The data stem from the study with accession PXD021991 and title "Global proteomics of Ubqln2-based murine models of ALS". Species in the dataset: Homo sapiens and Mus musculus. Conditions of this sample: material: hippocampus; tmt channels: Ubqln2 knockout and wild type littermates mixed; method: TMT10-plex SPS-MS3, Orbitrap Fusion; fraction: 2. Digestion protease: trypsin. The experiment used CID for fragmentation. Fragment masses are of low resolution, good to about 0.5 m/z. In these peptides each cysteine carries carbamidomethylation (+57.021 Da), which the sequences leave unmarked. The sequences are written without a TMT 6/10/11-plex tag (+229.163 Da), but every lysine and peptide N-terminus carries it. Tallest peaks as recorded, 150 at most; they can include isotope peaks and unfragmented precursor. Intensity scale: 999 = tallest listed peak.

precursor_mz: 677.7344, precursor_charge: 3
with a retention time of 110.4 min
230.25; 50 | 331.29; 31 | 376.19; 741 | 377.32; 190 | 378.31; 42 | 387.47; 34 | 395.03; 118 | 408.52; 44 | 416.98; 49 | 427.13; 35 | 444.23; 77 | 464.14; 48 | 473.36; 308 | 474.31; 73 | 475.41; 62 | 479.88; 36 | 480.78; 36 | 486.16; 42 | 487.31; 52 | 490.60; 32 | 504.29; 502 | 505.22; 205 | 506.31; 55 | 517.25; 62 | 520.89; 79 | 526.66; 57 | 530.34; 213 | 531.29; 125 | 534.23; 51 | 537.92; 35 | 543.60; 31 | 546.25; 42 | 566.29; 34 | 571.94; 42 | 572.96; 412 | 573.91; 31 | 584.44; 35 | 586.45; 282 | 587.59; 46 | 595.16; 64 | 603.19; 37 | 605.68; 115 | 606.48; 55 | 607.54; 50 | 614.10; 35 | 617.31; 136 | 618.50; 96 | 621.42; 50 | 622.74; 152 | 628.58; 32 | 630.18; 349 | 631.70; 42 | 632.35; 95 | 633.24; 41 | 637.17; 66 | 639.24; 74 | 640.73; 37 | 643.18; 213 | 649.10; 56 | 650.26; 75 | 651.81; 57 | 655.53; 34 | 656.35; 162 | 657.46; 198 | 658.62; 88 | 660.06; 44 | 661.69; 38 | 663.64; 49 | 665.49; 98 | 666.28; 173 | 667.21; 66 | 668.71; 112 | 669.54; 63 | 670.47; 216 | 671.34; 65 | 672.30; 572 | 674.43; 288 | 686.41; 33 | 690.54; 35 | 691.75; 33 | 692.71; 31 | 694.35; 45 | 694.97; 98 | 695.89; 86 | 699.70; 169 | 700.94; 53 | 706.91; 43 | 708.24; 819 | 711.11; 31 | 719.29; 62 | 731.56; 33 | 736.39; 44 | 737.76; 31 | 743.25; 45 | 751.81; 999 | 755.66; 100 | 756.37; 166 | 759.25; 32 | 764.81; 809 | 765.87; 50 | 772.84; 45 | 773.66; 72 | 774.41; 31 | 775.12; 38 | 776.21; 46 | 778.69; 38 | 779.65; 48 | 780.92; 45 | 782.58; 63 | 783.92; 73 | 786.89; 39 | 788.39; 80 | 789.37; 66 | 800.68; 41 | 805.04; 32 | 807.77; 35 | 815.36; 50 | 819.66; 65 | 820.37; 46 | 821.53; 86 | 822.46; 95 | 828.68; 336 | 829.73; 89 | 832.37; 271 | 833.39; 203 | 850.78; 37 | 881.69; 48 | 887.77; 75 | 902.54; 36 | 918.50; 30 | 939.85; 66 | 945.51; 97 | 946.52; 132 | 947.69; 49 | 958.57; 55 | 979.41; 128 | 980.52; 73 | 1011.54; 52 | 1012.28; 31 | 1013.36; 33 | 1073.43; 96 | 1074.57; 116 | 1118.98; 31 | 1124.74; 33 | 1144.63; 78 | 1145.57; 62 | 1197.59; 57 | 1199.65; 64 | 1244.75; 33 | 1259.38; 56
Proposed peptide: STVDSLLQANVGLQK
How sure: 99%
Mods: only the fixed ones
Elemental formula: C83[13C]8H157N21[15N]2O28
Monoisotopic mass: 2030.1777 Da
Precursor mass error: +1.8 ppm
Matched intensity: 41%
Bond coverage: 12 of 14
Organism: Mus musculus
Observed mass: 2030.181 Da
Order not shown by the fragments: S1-V3
Assigned peaks:
m/z 376.19: y1+
m/z 377.32: y1+ M+1
m/z 473.36: b7++
m/z 504.29: y2+
m/z 505.22: y2+ M+1
m/z 517.25: b3+
m/z 572.96: b9++
m/z 617.31: y3+
m/z 630.18: b10++
m/z 632.35: b4+
m/z 633.24: b4+ M+1
m/z 656.35: y4-H2O+
m/z 670.47: b11-H2O++
m/z 674.43: y4+
m/z 708.24: b12++
m/z 719.29: b5+
m/z 756.37: y5-NH3+
m/z 764.81: b13++
m/z 828.68: b14++
m/z 832.37: b6+
m/z 945.51: b7+
m/z 958.57: y7+
m/z 1073.43: b8+
m/z 1144.63: b9+
m/z 1145.57: b9+ M+1
m/z 1199.65: y9+